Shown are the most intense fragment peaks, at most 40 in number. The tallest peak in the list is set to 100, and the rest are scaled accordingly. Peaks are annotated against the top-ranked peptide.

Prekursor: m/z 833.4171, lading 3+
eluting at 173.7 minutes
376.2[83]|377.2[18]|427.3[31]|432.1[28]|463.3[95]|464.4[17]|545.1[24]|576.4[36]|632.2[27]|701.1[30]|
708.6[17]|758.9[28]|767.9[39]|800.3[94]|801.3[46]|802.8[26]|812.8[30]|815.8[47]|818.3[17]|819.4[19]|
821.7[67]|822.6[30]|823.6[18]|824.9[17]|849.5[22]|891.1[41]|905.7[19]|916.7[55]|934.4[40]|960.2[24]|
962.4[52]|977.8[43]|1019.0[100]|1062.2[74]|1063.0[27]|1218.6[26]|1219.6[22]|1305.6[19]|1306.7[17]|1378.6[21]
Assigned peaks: 376.2 = y1 | 463.3 = y2 | 576.4 = y3 | 849.5 = y5 | 812.8 = y12^2 | 934.4 = y15^2 | 977.8 = y16^2 | 432.1 = b3 | 545.1 = b4 | 632.2 = b5 | 818.3 = b7 | 1378.6 = b12 | 905.7 = b16^2 | 962.4 = b17^2 | 1062.2 = b19^2 | 800.3 = b7-H2O | 377.2 = y1 M+1 | 464.4 = y2 M+1 | 801.3 = b7-H2O M+1
Sequences that fit:
  (+42.01)-MEELSSVGEQVFAAEC(+57.02)ILSK(+229.16) [99%]
Molecular formula: C105[13C]4H177N24[15N]O37S2 | Precursor error: +0.5 ppm | Intensity explained: 53% | Bond coverage: 11 of 19 | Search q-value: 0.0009 | Protein's organism: Homo sapiens | Measured neutral mass: 2497.229 Da | Order taken from the database: M1-E3, S6-V7, E9-F12, A13-E15

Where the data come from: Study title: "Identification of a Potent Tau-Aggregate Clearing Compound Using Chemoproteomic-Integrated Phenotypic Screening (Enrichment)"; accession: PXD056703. Sample from Homo sapiens. Recorded for this sample: strain: SH-SY5Y; material: cell lysate; extract: streptavidin enrichment of probe-labelled proteins. Digested with trypsin. Note that the data were acquired on Orbitrap Fusion Lumos with CID fragmentation. MS2 resolution: low (0.5 m/z tolerance).